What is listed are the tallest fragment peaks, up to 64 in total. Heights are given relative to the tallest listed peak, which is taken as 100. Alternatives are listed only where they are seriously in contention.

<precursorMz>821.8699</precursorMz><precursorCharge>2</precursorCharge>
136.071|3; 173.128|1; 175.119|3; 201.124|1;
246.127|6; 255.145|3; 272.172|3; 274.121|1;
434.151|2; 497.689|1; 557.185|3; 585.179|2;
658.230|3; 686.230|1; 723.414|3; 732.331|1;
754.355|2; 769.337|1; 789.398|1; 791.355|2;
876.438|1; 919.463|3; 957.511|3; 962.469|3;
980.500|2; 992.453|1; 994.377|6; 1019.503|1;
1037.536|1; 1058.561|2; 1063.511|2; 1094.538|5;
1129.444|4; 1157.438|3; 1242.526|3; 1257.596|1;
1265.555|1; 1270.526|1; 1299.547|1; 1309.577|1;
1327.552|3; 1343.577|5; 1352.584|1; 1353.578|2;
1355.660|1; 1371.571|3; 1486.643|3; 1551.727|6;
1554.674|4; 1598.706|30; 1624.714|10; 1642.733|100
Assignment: C(+57.02)LC(+57.02)ETPPNYLTPR with a sodium ion in place of a proton (+21.982 Da); the site is not settled (0.90)
From protein: Cytosol aminopeptidase (g.23098, A0A1B6G7K8)
Location: 192-204
Observed mass: 1641.725 Da
Peak assignments:
175.119	y1
246.127	a2
255.145	y2-NH3
272.172	y2
274.121	b2
434.151	b3
557.185	a4
585.179	b4
658.230	a5
686.230	b5
957.511	y8
994.377	b8
1058.561	y9
1129.444	a9
1157.438	b9
1242.526	a10
1270.526	b10
1343.577	a11
1352.584	y11-NH3
1353.578	b11-H2O
1371.571	b11
1642.733	parent

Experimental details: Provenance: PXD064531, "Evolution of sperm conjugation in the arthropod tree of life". Sample details: organism: Cuerna striata; material: spermatostyles (pooled from several males); extract: SDS-PAGE gel slice, in-gel tryptic digest; fraction: gel slice 2. Protease used: trypsin. MS instrument: Orbitrap Fusion Lumos.